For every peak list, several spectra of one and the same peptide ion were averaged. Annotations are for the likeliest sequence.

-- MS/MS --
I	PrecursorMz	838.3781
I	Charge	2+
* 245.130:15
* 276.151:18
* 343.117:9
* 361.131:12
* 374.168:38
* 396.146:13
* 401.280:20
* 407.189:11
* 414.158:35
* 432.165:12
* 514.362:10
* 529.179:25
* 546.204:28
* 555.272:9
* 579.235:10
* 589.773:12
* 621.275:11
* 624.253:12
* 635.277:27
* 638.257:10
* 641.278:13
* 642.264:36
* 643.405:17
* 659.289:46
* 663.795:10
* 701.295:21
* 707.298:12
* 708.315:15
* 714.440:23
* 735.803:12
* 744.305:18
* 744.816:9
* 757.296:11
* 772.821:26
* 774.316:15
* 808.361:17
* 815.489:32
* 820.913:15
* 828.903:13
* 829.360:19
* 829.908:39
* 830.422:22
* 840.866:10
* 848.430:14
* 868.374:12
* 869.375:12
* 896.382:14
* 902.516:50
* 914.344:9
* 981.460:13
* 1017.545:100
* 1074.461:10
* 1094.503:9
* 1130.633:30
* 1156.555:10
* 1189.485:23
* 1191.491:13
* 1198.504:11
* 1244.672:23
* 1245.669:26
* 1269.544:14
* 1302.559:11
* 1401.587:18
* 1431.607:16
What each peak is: {"y3 +SGL": 276.15, "y4 +M": 407.19, "y6 +C[Carbamidomethyl]A": 638.26, "y8 +IG": 808.36, "y10 +EH": 1074.46, "y11 +D": 1189.49, "y12 +I": 1302.56, "y13 +E": 1431.61, "b2 +IM": 245.13, "b3 +E": 374.17, "b7": 868.37, "b8 +I": 981.46, "b10 +GC[Carbamidomethyl]": 1198.50, "b11 +A": 1269.54, "b11^2": 635.28, "b13^2 +MS": 744.31, "b14^2 +G": 772.82, "y13-H2O^2": 707.30, "parent-H2O^2": 829.36, "b13^2 13C": 744.82, "b7 13C": 869.38}
Assignment: IMEIDEHIGC[Carbamidomethyl]AMSGL
Reliability: very high
PTMs: carbamidomethylation on C10
Molecular formula: C69H114N18O24S3
Cleavages seen: 12 of 14
Residues the ladder does not order: I1-M2, E6-H7

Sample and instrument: Biological source: Zea mays. Fragmentation = CID.